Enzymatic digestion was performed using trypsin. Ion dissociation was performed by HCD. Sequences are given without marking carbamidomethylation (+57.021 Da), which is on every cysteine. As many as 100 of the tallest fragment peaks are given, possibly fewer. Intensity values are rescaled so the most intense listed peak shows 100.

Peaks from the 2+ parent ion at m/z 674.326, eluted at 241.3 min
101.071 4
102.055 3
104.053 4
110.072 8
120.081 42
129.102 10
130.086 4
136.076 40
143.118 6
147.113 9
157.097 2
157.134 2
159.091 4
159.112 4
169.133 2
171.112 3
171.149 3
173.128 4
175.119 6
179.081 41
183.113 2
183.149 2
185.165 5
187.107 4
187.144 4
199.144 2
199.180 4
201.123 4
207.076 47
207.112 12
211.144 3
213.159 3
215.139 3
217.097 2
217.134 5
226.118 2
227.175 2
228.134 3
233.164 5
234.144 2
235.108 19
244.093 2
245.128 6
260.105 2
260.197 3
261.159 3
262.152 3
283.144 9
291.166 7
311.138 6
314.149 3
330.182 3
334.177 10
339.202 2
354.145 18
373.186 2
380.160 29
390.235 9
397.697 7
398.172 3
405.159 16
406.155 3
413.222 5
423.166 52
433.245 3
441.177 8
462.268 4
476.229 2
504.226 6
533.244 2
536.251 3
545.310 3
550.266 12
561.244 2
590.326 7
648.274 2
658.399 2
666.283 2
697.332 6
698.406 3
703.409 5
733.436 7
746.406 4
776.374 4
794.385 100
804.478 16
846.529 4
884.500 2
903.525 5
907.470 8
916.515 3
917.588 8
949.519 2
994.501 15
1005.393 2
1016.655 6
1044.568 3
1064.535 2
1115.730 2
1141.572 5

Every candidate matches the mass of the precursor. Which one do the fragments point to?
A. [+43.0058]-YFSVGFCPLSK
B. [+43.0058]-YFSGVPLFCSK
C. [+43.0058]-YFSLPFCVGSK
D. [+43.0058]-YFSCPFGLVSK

Candidate C. b and y ions with a match: 8 for A, 8 for B, 14 for C and 8 for D.

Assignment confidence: very strong, 99%
Peaks accounted for: y(1) 147.113; y(2) 234.144; y(3) 291.166; y(4) 390.235; y(5) 550.266; y(6) 697.332; y(7) 794.385; y(7)^2+ 397.697; y(8) 907.470; y(9) 994.501; y(10) 1141.572; b(1) 207.076; b(2) 354.145; b(3) 441.177; y(1)-H2O 129.102; y(1)-NH3 130.086; y(5)-NH3 533.244; y(7)-H2O 776.374; b(3)-H2O 423.166; b(4)-H2O 536.251; a(1) 179.081; VG internal 157.097; SL-CO internal 173.128; SL-H2O internal 183.113; LP-CO internal 183.149; SL internal 201.123; FS-CO internal 207.112; LP internal 211.144; FS-H2O internal 217.097; PF-CO internal 217.134; FS internal 235.108; PF internal 245.128; CV internal 260.105; PFC internal 405.159; PFCV internal 504.226; F immonium 120.081; Y immonium 136.076